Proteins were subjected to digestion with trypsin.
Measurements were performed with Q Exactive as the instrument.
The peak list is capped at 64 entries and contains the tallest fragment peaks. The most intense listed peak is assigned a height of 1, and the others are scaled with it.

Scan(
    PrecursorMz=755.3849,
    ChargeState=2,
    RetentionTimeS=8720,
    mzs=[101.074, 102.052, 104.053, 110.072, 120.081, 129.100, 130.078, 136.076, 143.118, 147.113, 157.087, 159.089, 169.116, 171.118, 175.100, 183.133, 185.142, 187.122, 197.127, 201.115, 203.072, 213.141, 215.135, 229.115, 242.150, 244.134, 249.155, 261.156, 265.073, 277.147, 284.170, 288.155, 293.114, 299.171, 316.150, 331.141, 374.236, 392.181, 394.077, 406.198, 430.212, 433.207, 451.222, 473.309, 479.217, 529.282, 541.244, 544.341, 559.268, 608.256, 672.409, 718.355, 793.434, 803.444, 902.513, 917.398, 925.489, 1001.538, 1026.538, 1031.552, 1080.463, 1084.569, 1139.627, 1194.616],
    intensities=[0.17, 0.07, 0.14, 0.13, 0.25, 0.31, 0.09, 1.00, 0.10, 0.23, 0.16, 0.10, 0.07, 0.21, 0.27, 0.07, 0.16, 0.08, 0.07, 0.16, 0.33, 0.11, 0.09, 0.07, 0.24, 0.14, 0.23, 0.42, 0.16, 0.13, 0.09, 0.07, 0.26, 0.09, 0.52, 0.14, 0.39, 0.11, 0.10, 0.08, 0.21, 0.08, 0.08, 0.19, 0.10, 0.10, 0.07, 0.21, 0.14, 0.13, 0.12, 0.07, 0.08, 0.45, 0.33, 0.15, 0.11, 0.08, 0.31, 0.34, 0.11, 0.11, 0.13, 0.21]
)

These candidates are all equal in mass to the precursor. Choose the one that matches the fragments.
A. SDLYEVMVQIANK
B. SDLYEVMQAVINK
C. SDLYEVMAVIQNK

Candidate B. How many b and y ions match? 10 for A, 13 for B and 10 for C.

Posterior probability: 0.99
Ions assigned:
m/z 147.113: y(1)
m/z 261.156: y(2)
m/z 374.236: y(3)
m/z 473.309: y(4)
m/z 544.341: y(5)
m/z 672.409: y(6)
m/z 803.444: y(7)
m/z 902.513: y(8)
m/z 1031.552: y(9)
m/z 1194.616: y(10)
m/z 316.150: b(3)
m/z 479.217: b(4)
m/z 608.256: b(5)
m/z 288.155: a(3)
m/z 451.222: a(4)
m/z 293.114: YE internal
m/z 299.171: QAV internal
m/z 331.141: MQA internal
m/z 392.181: DLY internal
m/z 406.198: LYE internal
m/z 430.212: VMQA internal
m/z 104.053: immonium M
m/z 136.076: immonium Y